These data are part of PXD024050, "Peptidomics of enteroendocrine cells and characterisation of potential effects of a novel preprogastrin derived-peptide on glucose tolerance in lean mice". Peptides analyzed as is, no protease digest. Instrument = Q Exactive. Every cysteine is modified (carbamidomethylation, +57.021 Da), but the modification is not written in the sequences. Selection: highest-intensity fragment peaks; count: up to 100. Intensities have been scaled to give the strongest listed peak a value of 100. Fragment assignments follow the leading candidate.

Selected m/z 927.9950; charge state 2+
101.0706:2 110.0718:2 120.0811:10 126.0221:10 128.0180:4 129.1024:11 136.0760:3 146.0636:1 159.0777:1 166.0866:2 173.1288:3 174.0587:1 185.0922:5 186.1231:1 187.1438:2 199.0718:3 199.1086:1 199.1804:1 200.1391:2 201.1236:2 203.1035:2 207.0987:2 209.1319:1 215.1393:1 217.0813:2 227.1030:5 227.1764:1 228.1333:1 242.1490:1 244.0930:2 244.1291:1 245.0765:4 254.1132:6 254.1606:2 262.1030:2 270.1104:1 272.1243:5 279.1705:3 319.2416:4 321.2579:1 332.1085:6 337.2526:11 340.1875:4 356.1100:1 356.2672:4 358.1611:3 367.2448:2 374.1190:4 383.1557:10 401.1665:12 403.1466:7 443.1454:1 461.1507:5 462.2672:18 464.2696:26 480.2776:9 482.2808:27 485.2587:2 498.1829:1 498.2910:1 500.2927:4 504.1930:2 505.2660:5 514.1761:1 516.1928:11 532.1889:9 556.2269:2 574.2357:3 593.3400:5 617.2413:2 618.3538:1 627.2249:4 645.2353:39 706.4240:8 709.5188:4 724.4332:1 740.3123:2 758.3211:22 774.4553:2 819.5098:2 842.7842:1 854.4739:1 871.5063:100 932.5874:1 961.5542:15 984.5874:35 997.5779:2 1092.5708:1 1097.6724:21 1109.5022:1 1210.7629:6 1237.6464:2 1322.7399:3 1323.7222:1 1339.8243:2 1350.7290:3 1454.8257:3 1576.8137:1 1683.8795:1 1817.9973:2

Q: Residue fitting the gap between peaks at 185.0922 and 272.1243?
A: The interval measures 87.0321 and matches serine (S), residue mass 87.0320.

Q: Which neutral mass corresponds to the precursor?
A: The expression (m/z − 1.00728) × 2 evaluates to 1853.975 Da.

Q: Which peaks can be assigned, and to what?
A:
871.5063,y7+
645.2353,b6+
984.5874,y8+
758.3211,b7+
1097.6724,y9+
401.1665,b4+
516.1928,b5+
383.1557,b4-H2O+
120.0811,imm. F
706.4240,internal PRLPEL
403.1466,internal ASED
332.1085,internal SED
1210.7629,y10+
254.1132,b3-H2O+
227.1030,internal PE
272.1243,b3+
593.3400,internal PRLPE
461.1507,internal SEDE
505.2660,y4+
185.0922,b2+
245.0765,internal ED
340.1875,internal LPE
374.1190,internal EDE
627.2249,b6-H2O+
199.0718,internal SE-H2O
1350.7290,b12+
279.1705,y2+
358.1611,internal DEL
1454.8257,y12+
1322.7399,a12+
367.2448,internal LPR
1237.6464,b11+
166.0866,y1+
774.4553,y6+
217.0813,internal SE
254.1606,internal PR
740.3123,b7-H2O+
617.2413,a6+
1576.8137,b14+
199.1086,internal PE-CO
227.1764,internal LL
244.1291,a3+
854.4739,y7-NH3+
498.1829,b5-H2O+
356.1100,internal EDE-H2O
159.0777,internal AS
618.3538,y5+
199.1804,internal LL-CO

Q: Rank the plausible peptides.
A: (+42.01)-AASEDELLLPRLPELF
Match probability: 0.99
Other possibilities: none found

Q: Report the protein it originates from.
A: Immunoglobulin-binding protein 1 (Igbp1, Q61249), residues 2 to 17.